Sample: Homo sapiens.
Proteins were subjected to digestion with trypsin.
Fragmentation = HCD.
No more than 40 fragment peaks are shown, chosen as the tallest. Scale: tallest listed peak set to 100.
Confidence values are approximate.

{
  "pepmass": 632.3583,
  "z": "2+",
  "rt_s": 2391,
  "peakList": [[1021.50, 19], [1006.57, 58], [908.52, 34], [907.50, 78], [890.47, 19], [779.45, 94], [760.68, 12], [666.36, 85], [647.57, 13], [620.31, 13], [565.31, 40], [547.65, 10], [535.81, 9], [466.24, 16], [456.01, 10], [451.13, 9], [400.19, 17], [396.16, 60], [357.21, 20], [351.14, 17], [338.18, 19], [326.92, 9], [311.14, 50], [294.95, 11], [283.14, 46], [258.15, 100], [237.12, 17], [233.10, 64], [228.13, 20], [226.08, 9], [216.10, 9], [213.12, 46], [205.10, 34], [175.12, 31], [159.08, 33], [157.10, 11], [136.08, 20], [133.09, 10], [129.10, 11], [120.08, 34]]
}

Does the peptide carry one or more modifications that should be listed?
Nope.

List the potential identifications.
#1 SAVVQLTVQYR, 99%

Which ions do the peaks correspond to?
| m/z | ion |
|---|---|
| 258.15 | b3 |
| 779.45 | y6 |
| 666.36 | y5 |
| 907.50 | y7 |
| 1006.57 | y8 |
| 565.31 | y4 |
| 908.52 | b9-H2O |
| 159.08 | b2 |
| 175.12 | y1 |
| 228.13 | internal VQ |
| 136.08 | imm(Y) |
| 357.21 | b4 |
| 338.18 | y2 |
| 890.47 | y7-NH3 |
| 466.24 | y3 |

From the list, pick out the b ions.
b2, b3 and b4.

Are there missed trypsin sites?
Zero.

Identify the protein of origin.
DNA replication ATP-dependent helicase/nuclease DNA2 (DNA2, P51530), residues 818 to 828.